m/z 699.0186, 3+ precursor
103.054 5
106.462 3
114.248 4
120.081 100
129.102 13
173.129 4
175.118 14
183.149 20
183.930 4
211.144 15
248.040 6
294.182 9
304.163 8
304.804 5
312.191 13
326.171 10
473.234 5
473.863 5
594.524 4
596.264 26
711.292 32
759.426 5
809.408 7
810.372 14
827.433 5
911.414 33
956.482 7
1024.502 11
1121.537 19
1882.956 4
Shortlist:
#1 EPKPLDFFPLTVN[Deamidated]YEER (confidence 0.99)
Modified residues: deamidation on N13; Elemental formula: C98H143N21O30; Theoretical neutral mass: 2094.0310 Da; Bond coverage: 9 of 16; From protein: Polyribonucleotide nucleotidyltransferase (pnp, P50849); Location: 50-66; Organism: Bacillus subtilis; Order taken from the database: E1-F7, Y14-E15
Interpreted peaks:
103.054 5 none
106.462 3 none
114.248 4 none
120.081 100 F immonium
129.102 13 none
173.129 4 none
175.118 14 y_1+
183.149 20 int. PL-CO
183.930 4 none
211.144 15 int. PL
248.040 6 none
294.182 9 int. PLT-H2O
304.163 8 y_2+
304.804 5 none
312.191 13 int. PLT
326.171 10 int. PLD
473.234 5 none
473.863 5 none
594.524 4 none
596.264 26 y_4+
711.292 32 y_5+
759.426 5 none
809.408 7 b_7-H2O+
810.372 14 y_6+
827.433 5 b_7+
911.414 33 y_7+
956.482 7 b_8-H2O+
1024.502 11 y_8+
1121.537 19 y_9+
1882.956 4 none

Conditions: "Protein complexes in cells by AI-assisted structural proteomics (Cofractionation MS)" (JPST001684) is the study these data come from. This sample is of Bacillus subtilis subsp. subtilis str. 168 origin. Sample details: strain: 168. For digestion, trypsin was used. Data acquired on Q Exactive.